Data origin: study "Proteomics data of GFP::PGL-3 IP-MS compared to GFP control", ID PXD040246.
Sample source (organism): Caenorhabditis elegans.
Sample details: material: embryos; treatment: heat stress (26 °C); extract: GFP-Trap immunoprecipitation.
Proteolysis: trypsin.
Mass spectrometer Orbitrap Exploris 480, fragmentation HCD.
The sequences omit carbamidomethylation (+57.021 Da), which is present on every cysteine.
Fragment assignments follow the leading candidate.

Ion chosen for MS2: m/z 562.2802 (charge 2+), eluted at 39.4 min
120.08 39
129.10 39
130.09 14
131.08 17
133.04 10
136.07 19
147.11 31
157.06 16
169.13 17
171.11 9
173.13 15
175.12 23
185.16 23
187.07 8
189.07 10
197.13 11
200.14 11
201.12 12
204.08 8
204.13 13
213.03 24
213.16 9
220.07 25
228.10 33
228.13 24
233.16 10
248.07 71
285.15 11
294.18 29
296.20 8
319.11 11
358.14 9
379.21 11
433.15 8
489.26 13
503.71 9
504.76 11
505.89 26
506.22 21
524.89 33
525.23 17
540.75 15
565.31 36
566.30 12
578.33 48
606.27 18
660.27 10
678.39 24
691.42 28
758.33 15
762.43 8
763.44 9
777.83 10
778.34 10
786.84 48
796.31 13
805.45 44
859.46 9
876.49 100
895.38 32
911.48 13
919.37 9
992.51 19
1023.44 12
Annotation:
m/z 147.11: y1
m/z 294.18: y2
m/z 578.33: y5
m/z 691.42: y6
m/z 805.45: y7
m/z 876.49: y8
m/z 248.07: b2
m/z 319.11: b3
m/z 433.15: b4
m/z 129.10: y1-H2O
m/z 130.09: y1-NH3
m/z 859.46: y8-NH3
m/z 220.07: a2
m/z 285.15: int(NLG)
m/z 120.08: imm. F
m/z 133.04: imm. C(cam)
Best match: SCANLGNIFK
Est. probability: 0.99
Molecular formula: C48H78N14O15S
Calculated mass: 1122.5492 Da
Intensity explained: 40%
Bond coverage: 6 of 9
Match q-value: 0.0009
Protein's organism: Caenorhabditis elegans
Neutral mass: 1122.546 Da